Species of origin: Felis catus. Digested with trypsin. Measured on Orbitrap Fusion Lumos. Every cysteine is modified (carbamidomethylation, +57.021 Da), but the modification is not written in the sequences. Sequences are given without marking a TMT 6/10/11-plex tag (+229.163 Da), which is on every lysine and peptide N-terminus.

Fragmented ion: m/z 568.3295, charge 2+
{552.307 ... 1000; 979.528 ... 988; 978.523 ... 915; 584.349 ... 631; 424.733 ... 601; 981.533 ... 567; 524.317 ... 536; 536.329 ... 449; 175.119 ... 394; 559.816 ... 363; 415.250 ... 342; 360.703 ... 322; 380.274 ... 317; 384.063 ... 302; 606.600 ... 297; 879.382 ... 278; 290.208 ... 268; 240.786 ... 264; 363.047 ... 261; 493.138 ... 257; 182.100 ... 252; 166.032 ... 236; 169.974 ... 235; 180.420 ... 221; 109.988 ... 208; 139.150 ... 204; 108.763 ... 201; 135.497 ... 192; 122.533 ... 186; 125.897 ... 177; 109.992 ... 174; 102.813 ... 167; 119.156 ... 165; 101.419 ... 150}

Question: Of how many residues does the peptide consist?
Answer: The peptide is 8 residues long.

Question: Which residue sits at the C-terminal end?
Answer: R = arginine.

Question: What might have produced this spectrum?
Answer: GQHPAQLR (fairly confident)

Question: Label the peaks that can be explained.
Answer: [(175.119, "y1"), (584.349, "y5"), (415.250, "b2"), (552.307, "b3"), (360.703, "b5++"), (424.733, "b6++"), (524.317, "a3"), (559.816, "parent-NH3++")]

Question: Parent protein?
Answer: Pyrroline-5-carboxylate reductase (PYCR3, A0ABI7VU80), residues 227 to 234.

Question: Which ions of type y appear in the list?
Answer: y1 and y5.